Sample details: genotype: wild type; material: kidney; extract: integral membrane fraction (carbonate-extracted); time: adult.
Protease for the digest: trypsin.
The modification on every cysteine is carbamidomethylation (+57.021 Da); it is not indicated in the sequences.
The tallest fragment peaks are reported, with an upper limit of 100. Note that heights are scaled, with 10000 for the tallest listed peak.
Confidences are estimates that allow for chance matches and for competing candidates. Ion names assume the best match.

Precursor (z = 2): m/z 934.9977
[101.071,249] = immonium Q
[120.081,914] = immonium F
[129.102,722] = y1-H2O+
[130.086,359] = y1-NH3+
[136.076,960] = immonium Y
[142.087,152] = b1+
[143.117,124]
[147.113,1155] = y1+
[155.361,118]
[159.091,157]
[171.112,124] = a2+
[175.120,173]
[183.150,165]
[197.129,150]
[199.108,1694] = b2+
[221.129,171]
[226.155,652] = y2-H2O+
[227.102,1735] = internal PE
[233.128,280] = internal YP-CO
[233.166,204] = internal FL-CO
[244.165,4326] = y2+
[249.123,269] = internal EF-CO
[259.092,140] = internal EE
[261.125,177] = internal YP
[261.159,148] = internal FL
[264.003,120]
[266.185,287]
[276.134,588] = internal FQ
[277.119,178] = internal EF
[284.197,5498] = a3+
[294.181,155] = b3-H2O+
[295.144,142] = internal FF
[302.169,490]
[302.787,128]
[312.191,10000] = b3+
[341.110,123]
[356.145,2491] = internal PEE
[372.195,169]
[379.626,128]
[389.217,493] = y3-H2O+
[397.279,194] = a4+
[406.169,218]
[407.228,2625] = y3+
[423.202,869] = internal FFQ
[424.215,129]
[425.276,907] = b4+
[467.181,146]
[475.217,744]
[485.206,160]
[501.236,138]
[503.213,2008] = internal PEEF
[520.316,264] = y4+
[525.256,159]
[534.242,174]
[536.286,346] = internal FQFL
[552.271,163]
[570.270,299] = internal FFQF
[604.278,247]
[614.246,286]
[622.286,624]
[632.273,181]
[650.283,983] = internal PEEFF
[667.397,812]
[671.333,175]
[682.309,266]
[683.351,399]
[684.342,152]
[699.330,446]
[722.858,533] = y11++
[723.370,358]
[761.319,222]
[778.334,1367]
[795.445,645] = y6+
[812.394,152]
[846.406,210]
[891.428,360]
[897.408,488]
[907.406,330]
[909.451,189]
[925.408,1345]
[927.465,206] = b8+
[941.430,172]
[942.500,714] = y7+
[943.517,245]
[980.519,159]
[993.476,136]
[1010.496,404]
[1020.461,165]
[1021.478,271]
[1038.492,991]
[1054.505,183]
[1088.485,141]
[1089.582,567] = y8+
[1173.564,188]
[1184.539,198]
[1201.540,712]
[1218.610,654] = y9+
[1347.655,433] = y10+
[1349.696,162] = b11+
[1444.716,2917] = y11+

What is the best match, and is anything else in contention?
(fo)-LGLIPEEFFQFLYPK
Posterior probability: 0.85
Not ruled out: anything else (confidence 0.15)

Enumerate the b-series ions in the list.
b1, b2, b3, b4, b8 and b11.

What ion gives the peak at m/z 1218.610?
At m/z 1218.610 the ion is y9+, which denotes the last 9 residues (EFFQFLYPK), charge 1+.